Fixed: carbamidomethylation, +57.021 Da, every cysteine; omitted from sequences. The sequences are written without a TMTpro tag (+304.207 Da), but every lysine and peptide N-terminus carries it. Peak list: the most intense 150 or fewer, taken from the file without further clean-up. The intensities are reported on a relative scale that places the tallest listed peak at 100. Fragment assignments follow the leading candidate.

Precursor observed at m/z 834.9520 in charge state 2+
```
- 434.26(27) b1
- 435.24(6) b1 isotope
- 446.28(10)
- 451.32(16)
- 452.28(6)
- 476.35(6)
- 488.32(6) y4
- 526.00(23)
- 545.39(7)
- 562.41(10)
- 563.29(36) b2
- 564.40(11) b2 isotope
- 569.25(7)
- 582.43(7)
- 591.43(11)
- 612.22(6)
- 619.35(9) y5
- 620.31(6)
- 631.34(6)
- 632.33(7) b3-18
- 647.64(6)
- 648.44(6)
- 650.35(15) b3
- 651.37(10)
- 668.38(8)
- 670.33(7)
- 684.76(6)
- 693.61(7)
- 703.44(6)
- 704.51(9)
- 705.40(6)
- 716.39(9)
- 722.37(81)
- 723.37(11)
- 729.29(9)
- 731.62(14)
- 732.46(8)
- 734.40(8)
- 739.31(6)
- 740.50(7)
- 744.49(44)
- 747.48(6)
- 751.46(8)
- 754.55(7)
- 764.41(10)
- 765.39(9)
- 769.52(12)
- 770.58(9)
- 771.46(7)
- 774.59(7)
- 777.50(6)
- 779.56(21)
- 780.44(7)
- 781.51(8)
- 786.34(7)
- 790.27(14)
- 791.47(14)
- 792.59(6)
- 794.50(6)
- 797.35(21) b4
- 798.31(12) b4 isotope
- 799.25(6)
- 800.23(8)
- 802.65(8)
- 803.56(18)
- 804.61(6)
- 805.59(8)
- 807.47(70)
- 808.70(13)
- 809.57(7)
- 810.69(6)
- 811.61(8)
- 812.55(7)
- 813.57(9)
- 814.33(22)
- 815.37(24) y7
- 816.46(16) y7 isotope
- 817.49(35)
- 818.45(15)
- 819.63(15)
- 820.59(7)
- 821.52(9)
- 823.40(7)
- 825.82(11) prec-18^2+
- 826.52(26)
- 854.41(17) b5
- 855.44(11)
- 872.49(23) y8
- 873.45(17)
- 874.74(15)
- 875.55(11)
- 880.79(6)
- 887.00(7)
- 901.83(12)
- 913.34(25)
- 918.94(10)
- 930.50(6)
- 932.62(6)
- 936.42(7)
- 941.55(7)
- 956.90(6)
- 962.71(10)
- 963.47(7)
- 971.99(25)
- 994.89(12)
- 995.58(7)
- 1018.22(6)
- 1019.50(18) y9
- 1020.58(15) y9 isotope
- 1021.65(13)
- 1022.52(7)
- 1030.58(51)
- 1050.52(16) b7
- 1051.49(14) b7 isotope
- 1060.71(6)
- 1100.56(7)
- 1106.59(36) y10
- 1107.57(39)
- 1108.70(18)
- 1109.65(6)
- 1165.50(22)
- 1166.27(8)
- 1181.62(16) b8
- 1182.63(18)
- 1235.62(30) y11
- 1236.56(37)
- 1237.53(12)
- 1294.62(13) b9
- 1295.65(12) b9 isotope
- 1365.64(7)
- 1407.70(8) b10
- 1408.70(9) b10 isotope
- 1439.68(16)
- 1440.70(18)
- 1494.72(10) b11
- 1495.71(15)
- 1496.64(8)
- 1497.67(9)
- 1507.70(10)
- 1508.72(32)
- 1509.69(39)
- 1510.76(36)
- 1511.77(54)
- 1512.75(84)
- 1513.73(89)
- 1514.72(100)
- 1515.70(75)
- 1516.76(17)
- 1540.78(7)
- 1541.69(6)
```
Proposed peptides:
1. EESFGPVMIISR: probable
Molecular formula: C68[13C]7H122N16[15N]2O22S
Mass error: +1.0 ppm
Explained intensity: 18%
Bond coverage: 10 of 11
Taxon: Homo sapiens
Observed mass: 1667.889 Da

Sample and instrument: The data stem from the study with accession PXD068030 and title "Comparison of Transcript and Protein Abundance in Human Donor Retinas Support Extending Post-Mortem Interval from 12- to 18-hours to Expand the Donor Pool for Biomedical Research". The sample derives from Homo sapiens. Sample conditions: material: retina (macular punch inferior to fovea); mixed in multiplex: post-mortem interval 12 h and 18 h, 7 donors; fraction: high pH fraction 26% acetonitrile. Digestion of the proteins employed trypsin. The instrument in this experiment was Orbitrap Eclipse; ions were fragmented by CID. Fragment tolerance: 0.5 m/z.